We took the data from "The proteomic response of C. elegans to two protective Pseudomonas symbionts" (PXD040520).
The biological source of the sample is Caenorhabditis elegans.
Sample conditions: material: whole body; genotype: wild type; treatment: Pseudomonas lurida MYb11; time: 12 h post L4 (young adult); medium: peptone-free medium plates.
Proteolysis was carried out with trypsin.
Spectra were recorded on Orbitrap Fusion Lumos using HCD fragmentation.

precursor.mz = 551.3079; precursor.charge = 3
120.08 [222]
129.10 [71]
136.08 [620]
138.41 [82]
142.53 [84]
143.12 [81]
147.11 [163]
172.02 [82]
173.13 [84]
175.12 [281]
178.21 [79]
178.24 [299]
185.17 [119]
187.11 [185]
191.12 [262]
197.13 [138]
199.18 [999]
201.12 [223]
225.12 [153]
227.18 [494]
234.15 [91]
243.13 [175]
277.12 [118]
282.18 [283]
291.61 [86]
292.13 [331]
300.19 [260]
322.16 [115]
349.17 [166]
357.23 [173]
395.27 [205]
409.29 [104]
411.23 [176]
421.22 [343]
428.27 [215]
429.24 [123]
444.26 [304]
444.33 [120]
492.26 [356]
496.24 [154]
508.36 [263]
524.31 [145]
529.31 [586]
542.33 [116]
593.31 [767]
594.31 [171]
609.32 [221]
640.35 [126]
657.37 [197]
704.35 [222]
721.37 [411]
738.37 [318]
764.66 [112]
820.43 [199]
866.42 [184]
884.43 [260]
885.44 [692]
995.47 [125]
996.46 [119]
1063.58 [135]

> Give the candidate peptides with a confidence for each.
LLLSVLEYQTAVM[+15.9949]R (0.99)

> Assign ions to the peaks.
m/z 175.12: y1
m/z 322.16: y2
m/z 421.22: y3
m/z 492.26: y4
m/z 593.31: y5
m/z 721.37: y6
m/z 884.43: y7
m/z 227.18: b2
m/z 357.23: y3-CH4SO
m/z 529.31: y5-CH4SO
m/z 657.37: y6-CH4SO
m/z 704.35: y6-NH3
m/z 820.43: y7-CH4SO
m/z 866.42: y7-H2O
m/z 995.47: y8-H2O
m/z 996.46: y8-NH3
m/z 409.29: b4-H2O
m/z 508.36: b5-H2O
m/z 199.18: a2
m/z 173.13: int(LS-CO)
m/z 187.11: int(SV)
m/z 201.12: int(LS)
m/z 225.12: int(LE-H2O)
m/z 243.13: int(LE)
m/z 282.18: int(LSV-H2O)
m/z 292.13: int(YQ)
m/z 300.19: int(LSV)
m/z 136.08: imm(Y)
Likely interfering peptide: AFFELFSDK, 2+, precursor 552.27. Ions: y1 147.11, y3 349.17, y4 496.24, y5 609.32, y6 738.37, y7 885.44